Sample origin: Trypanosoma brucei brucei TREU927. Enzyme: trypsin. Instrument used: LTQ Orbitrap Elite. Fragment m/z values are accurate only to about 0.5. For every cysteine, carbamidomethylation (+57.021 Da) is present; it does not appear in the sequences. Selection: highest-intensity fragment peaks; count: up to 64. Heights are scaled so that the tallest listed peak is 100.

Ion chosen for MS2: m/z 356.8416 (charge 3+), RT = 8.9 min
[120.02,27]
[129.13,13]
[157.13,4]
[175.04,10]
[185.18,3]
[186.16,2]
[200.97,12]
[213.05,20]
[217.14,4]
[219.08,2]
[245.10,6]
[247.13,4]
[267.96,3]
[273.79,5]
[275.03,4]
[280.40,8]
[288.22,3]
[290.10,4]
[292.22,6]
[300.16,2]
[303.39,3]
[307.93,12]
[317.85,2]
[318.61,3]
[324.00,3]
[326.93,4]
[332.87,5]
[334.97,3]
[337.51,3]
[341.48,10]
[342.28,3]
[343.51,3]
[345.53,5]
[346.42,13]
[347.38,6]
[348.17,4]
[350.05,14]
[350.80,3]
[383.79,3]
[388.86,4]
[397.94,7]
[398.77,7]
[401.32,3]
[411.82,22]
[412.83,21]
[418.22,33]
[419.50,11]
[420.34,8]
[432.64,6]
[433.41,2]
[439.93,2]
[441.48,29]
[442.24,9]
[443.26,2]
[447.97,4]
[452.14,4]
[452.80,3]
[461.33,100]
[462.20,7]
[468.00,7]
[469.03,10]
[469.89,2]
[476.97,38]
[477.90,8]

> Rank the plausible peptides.
FPDYKQDR (very strong, 99%)

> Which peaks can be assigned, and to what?
175.04: y1; 290.10: y2; 418.22: y3; 461.33: y7++; 307.93: y7+++; 245.10: b2; 120.02: imm F

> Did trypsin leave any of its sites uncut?
The missed-cleavage count is 1, with no cut after K5.